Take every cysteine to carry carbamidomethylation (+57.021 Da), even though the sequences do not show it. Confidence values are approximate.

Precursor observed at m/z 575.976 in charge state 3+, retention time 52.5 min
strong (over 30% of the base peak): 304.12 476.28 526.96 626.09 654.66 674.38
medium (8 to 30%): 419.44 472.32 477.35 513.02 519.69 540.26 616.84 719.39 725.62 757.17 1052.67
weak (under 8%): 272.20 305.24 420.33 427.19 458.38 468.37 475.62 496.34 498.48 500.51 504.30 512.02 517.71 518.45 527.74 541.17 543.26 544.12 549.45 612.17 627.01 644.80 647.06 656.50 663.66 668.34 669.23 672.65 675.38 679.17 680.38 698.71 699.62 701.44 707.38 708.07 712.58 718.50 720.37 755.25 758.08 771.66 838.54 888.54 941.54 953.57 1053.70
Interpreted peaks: 626.09 b12(2+), 476.28 y4, 526.96 b10(2+), 654.66 b13(2+), 674.38 y6, 304.12 y2, 616.84 b12-H2O(2+), 1052.67 b10, 458.38 b4, 953.57 b9, 675.38 y6 isotope, 838.54 b8, 888.54 y8, 699.62 y13(2+), 1053.70 b10 isotope
First choice: TRAEPLGIDVVVGDER
Confidence in the match: 0.99
Modifications: none
Molecular formula: C73H124N22O26
Calculated monoisotopic mass: 1724.9057 Da
Matched intensity: 56%
Bond coverage: 8 of 15
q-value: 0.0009
Neutral mass: 1724.906 Da
Order not fixed by the main ion series: T1-A3, P5-I8, E15-R16

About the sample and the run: Digest: trypsin. Low-resolution MS/MS; allow 0.5 m/z on fragment masses.